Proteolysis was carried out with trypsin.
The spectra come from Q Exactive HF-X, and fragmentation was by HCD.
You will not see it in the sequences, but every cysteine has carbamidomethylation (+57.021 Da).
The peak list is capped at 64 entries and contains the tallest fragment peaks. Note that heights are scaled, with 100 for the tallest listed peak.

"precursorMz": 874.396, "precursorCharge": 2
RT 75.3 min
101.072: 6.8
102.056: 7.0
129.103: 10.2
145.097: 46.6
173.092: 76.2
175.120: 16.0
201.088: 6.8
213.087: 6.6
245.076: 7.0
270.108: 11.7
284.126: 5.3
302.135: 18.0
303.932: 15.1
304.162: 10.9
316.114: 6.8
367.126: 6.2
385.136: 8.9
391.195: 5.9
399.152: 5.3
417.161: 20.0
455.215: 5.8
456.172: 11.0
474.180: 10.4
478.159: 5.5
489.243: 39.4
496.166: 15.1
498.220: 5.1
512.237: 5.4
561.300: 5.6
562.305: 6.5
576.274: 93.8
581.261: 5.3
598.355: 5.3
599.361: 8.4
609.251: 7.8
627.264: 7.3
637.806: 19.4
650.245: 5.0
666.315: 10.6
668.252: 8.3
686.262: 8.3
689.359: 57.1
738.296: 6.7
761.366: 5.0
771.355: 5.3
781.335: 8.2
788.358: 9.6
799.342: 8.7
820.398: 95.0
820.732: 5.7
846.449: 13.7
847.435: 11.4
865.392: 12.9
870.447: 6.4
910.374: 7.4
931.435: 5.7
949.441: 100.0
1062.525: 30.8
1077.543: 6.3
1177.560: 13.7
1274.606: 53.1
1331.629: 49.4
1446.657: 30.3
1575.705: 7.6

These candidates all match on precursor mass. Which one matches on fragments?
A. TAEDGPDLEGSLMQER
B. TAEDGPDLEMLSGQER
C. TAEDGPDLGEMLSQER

Candidate B. b and y ions matched in the spectrum: 19 for A, 22 for B and 18 for C.

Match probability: 0.99
Peak assignments: 949.441 (y8), 820.398 (y7), 576.274 (y5), 173.092 (b2), 689.359 (y6), 1274.606 (y11), 1331.629 (y12), 145.097 (a2), 489.243 (y4), 1062.525 (y9), 1446.657 (y13), 417.161 (b4), 637.806 (y11^2+), 302.135 (b3), 175.120 (y1), 1177.560 (y10), 865.392 (prec-H2O^2+), 270.108 (int. DGP), 456.172 (b5-H2O), 304.162 (y2), 666.315 (y12^2+), 474.180 (b5), 788.358 (y14^2+), 385.136 (int. DGPD), 799.342 (b8), 668.252 (b7-H2O), 686.262 (b7), 781.335 (b8-H2O), 1575.705 (y14), 910.374 (b9-H2O), 245.076 (int. ED), 102.056 (imm E), 101.072 (imm Q), 201.088 (int. AE), 316.114 (int. AED), 213.087 (int. PD), 455.215 (int. PDLE), 931.435 (y8-H2O), 771.355 (a8), 284.126 (b3-H2O), 399.152 (b4-H2O)